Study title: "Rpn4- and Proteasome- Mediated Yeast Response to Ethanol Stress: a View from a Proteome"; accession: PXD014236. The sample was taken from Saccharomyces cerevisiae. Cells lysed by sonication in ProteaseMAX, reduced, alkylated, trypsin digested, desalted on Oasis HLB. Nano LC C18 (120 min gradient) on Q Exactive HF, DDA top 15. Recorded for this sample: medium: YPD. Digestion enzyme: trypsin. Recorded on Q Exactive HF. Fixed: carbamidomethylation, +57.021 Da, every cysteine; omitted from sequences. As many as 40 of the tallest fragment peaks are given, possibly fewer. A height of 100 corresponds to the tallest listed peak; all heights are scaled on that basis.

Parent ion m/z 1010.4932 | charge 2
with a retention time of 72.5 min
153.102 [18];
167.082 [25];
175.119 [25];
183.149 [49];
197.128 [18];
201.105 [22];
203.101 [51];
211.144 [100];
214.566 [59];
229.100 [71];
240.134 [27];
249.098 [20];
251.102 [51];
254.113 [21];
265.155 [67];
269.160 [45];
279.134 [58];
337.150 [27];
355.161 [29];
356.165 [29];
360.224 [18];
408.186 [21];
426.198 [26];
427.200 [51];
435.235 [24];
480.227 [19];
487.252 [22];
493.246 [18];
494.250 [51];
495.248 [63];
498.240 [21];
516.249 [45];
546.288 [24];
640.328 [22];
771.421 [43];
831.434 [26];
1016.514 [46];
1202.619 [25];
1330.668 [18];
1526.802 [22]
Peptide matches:
  DYQSPVQSVNAPEGLPYR 90%
Elemental formula: C89H134N24O30; Calculated monoisotopic mass: 2018.9698 Da; Mass error: +1.0 ppm; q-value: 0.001; From protein: Actin-related protein 2/3 complex subunit 1 (ARC40, P38328); Protein positions: 242-259; Organism: Saccharomyces cerevisiae; Neutral mass: 2018.972 Da; Cleavage: one end was not made by the enzyme; Order not shown by the fragments: D1-S4, P5-V6, S8-V9, N10-A11, P12-L15, P16-Y17
Explained peaks:
153.102 [18] ?;
167.082 [25] ?;
175.119 [25] y1;
183.149 [49] ?;
197.128 [18] ?;
201.105 [22] ?;
203.101 [51] ?;
211.144 [100] ?;
214.566 [59] ?;
229.100 [71] ?;
240.134 [27] ?;
249.098 [20] ?;
251.102 [51] a2;
254.113 [21] ?;
265.155 [67] ?;
269.160 [45] ?;
279.134 [58] ?;
337.150 [27] ?;
355.161 [29] ?;
356.165 [29] ?;
360.224 [18] ?;
408.186 [21] ?;
426.198 [26] ?;
427.200 [51] ?;
435.235 [24] y3;
480.227 [19] ?;
487.252 [22] ?;
493.246 [18] ?;
494.250 [51] ?;
495.248 [63] ?;
498.240 [21] ?;
516.249 [45] ?;
546.288 [24] ?;
640.328 [22] ?;
771.421 [43] ?;
831.434 [26] y7;
1016.514 [46] y9;
1202.619 [25] y11;
1330.668 [18] y12;
1526.802 [22] y14